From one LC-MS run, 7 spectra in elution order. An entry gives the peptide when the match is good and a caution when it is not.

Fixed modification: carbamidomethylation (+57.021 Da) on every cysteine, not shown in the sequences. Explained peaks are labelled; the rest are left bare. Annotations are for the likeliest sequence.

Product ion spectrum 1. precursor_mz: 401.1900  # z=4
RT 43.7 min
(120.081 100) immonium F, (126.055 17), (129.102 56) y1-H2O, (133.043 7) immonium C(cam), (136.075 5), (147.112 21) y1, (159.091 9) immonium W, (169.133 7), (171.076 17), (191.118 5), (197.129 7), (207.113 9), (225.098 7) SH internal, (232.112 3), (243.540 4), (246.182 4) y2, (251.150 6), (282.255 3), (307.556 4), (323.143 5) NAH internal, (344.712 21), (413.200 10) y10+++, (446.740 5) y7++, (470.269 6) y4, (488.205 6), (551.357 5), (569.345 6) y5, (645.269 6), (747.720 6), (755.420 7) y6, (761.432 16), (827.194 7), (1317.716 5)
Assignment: ESFCNAHWVSHVK as its M+1 isotope
ID confidence: highly likely
Modifications: only the fixed ones

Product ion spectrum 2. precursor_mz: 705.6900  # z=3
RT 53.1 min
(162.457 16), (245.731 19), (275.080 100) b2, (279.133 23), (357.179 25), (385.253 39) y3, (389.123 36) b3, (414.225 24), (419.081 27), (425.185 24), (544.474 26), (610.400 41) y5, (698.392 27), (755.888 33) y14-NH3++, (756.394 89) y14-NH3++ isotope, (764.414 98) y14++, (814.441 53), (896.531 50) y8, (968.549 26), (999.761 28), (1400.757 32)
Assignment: NCNVVQETTTATGQPKPLR as its M+1 isotope
ID confidence: less likely
Other candidates: NCNVVQ(deam)ETTTATGQPKPLR [less likely]; NCNVVQETTTATGQ(deam)PKPLR [less likely]

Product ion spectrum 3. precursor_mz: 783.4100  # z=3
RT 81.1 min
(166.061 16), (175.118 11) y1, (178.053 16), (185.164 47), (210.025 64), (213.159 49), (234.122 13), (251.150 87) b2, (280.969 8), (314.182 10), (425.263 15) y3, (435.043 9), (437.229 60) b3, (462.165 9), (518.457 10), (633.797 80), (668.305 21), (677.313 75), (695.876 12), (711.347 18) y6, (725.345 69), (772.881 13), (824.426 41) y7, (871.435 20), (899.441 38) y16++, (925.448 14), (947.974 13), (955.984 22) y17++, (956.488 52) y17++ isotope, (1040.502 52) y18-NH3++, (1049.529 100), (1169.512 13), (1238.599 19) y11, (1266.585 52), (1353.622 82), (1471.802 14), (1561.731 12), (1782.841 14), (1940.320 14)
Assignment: IHWLGPNYKEEGVLGNDIHR as its M+1 isotope
ID confidence: highly likely
Modifications: none

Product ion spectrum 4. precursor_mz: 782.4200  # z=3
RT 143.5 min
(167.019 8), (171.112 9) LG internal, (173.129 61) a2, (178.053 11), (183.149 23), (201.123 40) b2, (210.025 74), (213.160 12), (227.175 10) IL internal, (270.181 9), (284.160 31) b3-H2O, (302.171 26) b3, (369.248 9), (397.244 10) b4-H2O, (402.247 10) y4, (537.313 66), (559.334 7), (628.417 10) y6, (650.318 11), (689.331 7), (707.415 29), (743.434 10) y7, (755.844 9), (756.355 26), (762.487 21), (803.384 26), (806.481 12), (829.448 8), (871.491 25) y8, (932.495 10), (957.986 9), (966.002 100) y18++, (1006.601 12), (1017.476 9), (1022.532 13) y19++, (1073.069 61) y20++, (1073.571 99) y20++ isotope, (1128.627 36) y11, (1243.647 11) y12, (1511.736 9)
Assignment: TVTIPYRGDVN(deam)GTVQDILGGIR
ID confidence: highly likely
Modifications: deamidation on N11; Error: -0.2 ppm

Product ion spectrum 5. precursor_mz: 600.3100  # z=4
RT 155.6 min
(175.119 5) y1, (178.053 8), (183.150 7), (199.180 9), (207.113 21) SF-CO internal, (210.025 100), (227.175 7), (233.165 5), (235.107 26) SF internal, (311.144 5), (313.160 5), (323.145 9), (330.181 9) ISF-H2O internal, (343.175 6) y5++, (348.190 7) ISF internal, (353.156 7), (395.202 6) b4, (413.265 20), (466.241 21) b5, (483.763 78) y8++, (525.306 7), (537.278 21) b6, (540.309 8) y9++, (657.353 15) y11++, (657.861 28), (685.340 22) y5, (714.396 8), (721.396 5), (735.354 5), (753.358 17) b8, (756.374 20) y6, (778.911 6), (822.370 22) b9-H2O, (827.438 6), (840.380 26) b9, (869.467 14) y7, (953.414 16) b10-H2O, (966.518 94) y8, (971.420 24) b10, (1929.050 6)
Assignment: HSGIAATDSMISFLPLAHMLER as its M+1 isotope
ID confidence: almost certain
Modifications: none

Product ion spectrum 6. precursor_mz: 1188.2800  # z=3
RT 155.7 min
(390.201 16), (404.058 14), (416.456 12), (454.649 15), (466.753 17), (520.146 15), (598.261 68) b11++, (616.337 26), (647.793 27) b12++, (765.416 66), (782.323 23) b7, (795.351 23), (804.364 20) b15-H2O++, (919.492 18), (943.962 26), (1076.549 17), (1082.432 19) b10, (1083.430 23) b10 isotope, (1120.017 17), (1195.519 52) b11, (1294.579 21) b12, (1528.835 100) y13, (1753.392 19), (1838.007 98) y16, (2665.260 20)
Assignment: HTDEEGIDANIVETTVPLVPMLNFTPNRPTIK as its M+1 isotope
ID confidence: about even

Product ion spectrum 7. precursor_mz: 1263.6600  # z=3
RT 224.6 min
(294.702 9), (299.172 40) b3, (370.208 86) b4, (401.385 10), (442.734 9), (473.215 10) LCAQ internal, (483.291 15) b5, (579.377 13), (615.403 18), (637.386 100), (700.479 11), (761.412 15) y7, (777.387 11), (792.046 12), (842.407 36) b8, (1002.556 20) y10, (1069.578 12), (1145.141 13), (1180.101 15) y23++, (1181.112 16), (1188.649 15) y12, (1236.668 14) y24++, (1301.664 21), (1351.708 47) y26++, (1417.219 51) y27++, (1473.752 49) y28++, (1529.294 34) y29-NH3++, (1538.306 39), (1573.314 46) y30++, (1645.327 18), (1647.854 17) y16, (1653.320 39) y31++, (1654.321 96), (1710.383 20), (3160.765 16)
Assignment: ALNALCAQLMTELADALEVLDTDKSVGAIVITGSER as its M+1 isotope
ID confidence: highly likely
Modifications: only the fixed ones

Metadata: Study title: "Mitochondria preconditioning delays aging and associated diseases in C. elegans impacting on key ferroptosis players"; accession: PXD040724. Sample: Caenorhabditis elegans. The proteins had been digested by trypsin. Instrument used: Q Exactive.